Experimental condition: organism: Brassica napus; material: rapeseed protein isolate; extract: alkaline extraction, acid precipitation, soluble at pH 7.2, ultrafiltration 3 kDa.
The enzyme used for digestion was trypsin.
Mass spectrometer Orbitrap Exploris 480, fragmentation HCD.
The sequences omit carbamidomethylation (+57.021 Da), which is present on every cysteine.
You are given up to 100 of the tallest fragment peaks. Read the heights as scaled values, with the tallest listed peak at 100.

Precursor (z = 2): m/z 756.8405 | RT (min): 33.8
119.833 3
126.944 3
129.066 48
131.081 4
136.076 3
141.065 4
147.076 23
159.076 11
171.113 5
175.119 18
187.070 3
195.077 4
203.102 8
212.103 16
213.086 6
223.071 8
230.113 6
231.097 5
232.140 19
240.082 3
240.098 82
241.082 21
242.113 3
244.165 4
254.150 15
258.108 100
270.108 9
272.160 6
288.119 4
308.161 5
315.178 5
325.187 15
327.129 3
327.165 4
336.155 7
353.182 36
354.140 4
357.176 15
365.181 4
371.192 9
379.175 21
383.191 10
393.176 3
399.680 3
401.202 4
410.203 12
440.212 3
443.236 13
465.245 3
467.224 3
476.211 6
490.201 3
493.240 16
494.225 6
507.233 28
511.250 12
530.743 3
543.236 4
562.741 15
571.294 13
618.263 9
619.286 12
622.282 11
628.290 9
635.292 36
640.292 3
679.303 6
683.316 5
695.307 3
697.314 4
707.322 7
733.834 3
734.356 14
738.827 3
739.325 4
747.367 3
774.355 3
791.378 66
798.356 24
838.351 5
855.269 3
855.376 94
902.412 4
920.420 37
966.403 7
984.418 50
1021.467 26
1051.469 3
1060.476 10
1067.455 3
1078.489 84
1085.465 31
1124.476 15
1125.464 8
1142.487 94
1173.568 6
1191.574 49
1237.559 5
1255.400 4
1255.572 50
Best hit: EQLGTEGYQQM(ox)GR
How sure: 99%
Chemical formula: C61H97N19O24S
Mass error: -0.7 ppm
Cleavages seen: 11 of 12
Precursor neutral mass: 1511.666 Da
Residues the ladder does not order: E1-Q2
Explained peaks: 175.119 -> y1 | 232.140 -> y2 | 379.175 -> y3 | 507.233 -> y4 | 635.292 -> y5 | 798.356 -> y6 | 399.680 -> y6²⁺ | 855.376 -> y7 | 984.418 -> y8 | 1085.465 -> y9 | 543.236 -> y9²⁺ | 1142.487 -> y10 | 1255.572 -> y11 | 628.290 -> y11²⁺ | 258.108 -> b2 | 371.192 -> b3 | 315.178 -> y3-CH4SO | 443.236 -> y4-CH4SO | 571.294 -> y5-CH4SO | 618.263 -> y5-NH3 | 734.356 -> y6-CH4SO | 791.378 -> y7-CH4SO | 838.351 -> y7-NH3 | 920.420 -> y8-CH4SO | 966.403 -> y8-H2O | 1021.467 -> y9-CH4SO | 1067.455 -> y9-H2O | 1078.489 -> y10-CH4SO | 1124.476 -> y10-H2O | 1125.464 -> y10-NH3 | 562.741 -> y10-H2O²⁺ | 1191.574 -> y11-CH4SO | 1237.559 -> y11-H2O | 619.286 -> y11-H2O²⁺ | 683.316 -> y12-H2O²⁺ | 240.098 -> b2-H2O | 241.082 -> b2-NH3 | 353.182 -> b3-H2O | 410.203 -> b4-H2O | 511.250 -> b5-H2O | 640.292 -> b6-H2O | 697.314 -> b7-H2O | 230.113 -> a2 | 131.081 -> internal GT-CO | 141.065 -> internal GT-H2O | 159.076 -> internal GT | 171.113 -> internal LG | 187.070 -> internal EG | 203.102 -> internal TE-CO | 213.086 -> internal TE-H2O | 231.097 -> internal TE | 254.150 -> internal LGT-H2O | 270.108 -> internal GTE-H2O | 272.160 -> internal LGT | 288.119 -> internal GTE | 401.202 -> internal LGTE | 136.076 -> imm. Y